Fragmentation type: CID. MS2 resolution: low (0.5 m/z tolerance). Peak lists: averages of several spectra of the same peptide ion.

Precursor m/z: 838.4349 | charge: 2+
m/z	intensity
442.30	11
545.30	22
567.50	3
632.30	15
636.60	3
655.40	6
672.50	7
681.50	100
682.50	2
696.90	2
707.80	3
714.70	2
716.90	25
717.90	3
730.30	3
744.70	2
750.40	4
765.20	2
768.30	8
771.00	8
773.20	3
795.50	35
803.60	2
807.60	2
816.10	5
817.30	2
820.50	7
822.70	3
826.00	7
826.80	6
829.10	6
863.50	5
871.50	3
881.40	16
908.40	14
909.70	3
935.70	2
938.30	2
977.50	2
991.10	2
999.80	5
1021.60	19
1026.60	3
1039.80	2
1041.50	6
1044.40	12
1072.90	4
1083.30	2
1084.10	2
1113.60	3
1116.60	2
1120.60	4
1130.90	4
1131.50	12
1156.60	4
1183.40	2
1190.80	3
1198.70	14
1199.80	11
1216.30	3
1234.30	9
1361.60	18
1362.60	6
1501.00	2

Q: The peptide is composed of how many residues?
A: 16 residues in total.

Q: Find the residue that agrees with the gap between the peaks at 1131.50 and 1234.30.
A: Measured gap 102.80 versus residue mass 103.01: a match to cysteine (C).

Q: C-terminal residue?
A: Arginine (R).

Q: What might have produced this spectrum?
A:
1) GWAPGSVLIYSCPLGR (99%)

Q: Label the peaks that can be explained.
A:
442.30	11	y4
545.30	22	y5
567.50	3	?
632.30	15	y6
636.60	3	?
655.40	6	b7
672.50	7	?
681.50	100	y13^2+
682.50	2	?
696.90	2	?
707.80	3	?
714.70	2	?
716.90	25	y14^2+
717.90	3	?
730.30	3	?
744.70	2	?
750.40	4	b8-H2O
765.20	2	?
768.30	8	b8
771.00	8	?
773.20	3	?
795.50	35	y7
803.60	2	?
807.60	2	?
816.10	5	?
817.30	2	?
820.50	7	?
822.70	3	?
826.00	7	?
826.80	6	?
829.10	6	?
863.50	5	b9-H2O
871.50	3	?
881.40	16	b9
908.40	14	y8
909.70	3	?
935.70	2	?
938.30	2	?
977.50	2	?
991.10	2	?
999.80	5	?
1021.60	19	y9
1026.60	3	b10-H2O
1039.80	2	?
1041.50	6	?
1044.40	12	b10
1072.90	4	?
1083.30	2	?
1084.10	2	?
1113.60	3	b11-H2O
1116.60	2	?
1120.60	4	y10
1130.90	4	?
1131.50	12	b11
1156.60	4	?
1183.40	2	?
1190.80	3	?
1198.70	14	?
1199.80	11	?
1216.30	3	?
1234.30	9	b12
1361.60	18	y13
1362.60	6	y13 isotope
1501.00	2	?

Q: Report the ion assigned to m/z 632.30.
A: m/z 632.30 is assigned as y6, that is, the last 6 residues (SCPLGR), charge 1+.